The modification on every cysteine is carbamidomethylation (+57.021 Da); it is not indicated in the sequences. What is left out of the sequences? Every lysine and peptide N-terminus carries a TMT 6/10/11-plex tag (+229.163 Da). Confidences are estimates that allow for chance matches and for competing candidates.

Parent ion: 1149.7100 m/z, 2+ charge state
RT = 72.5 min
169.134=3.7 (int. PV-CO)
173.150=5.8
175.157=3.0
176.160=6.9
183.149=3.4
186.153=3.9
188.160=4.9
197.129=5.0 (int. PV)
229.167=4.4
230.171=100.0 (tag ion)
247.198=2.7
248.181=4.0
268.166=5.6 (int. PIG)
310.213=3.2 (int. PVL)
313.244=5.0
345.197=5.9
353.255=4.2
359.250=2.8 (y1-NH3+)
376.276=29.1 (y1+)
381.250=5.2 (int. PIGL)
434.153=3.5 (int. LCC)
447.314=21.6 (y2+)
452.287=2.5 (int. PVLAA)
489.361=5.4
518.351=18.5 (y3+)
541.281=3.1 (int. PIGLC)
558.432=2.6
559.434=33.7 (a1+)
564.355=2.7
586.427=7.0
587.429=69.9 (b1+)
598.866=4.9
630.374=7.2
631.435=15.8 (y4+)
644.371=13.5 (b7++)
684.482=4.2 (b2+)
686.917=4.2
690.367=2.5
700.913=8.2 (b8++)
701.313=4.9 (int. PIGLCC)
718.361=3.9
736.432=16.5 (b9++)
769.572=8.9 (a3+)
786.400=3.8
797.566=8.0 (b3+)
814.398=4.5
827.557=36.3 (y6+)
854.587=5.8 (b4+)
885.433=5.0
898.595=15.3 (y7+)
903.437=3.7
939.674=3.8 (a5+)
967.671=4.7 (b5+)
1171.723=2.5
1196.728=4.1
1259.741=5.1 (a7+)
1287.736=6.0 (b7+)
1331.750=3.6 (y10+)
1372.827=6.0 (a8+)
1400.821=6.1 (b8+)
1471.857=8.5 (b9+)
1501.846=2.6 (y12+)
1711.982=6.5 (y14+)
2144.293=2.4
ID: KPIGLCCIAPVLAAK
Match confidence: 99%
Not ruled out: none
Modifications: only the fixed ones
Calculated monoisotopic mass: 2297.3936 Da
Mass error: +5.2 ppm
Share of listed intensity explained: 81%
From protein: Glutamine amidotransferase-like class 1 domain-containing protein 3, mitochondrial (Gatd3, Q9D172)
Protein positions: 169-183
Precursor neutral mass: 2297.405 Da

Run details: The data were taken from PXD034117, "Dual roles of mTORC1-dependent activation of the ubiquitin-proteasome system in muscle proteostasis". organism=Mus musculus. Conditions of this sample: material: skeletal muscle. Proteins were subjected to digestion with trypsin. For these measurements the instrument was Q Exactive HF.